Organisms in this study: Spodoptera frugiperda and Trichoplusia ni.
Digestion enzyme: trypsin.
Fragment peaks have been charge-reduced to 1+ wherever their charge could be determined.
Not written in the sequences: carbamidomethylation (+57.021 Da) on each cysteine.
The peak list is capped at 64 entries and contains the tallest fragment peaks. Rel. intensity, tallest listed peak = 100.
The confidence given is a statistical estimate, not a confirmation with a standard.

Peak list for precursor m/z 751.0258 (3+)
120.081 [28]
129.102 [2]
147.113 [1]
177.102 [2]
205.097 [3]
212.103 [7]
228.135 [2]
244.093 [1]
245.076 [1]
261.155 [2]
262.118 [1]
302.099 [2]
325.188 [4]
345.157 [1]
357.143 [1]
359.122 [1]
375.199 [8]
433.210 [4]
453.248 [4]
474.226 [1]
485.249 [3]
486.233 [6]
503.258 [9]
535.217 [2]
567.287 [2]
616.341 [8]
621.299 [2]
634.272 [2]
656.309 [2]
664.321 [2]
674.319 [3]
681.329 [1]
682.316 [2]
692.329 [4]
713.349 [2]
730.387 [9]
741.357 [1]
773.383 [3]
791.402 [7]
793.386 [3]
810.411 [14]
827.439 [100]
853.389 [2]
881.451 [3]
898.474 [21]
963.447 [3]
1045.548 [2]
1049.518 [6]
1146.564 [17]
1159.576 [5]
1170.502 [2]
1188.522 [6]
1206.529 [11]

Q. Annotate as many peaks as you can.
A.
147.113 y1 +K
261.155 y2 +N
375.199 y3 +N
503.258 y4 +Q
616.341 y5 +I
730.387 y6 +N
827.439 y7 +P
898.474 y8 +A
1045.548 y9 +F
1159.576 y11 +GG
205.097 b2 +FG
433.210 b4 +LD
692.329 b7 +STA
791.402 b8 +V
963.447 b10 +GD
1206.529 b13 +EGG
129.102 y1-H2O
485.249 y4-H2O
486.233 y4-NH3
713.349 y6-NH3
810.411 y7-NH3
881.451 y8-NH3
674.319 b7-H2O
773.383 b8-H2O
1188.522 b13-H2O
177.102 a2
212.103 int PN
228.135 int NI
244.093 int EGG
245.076 int DE
262.118 int GGF
302.099 int GDE
325.188 int PNI
359.122 int GDEG
453.248 int PNIQ
567.287 int PNIQN
681.329 int PNIQNN
120.081 imm F

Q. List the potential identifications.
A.
  FGLDSTAVGDEGGFAPNIQNNK: 0.99

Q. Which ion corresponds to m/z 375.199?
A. At m/z 375.199: y3, corresponding to the last 3 residues (NNK), charge 1+.

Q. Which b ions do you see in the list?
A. b2, b4, b7, b8, b10 and b13.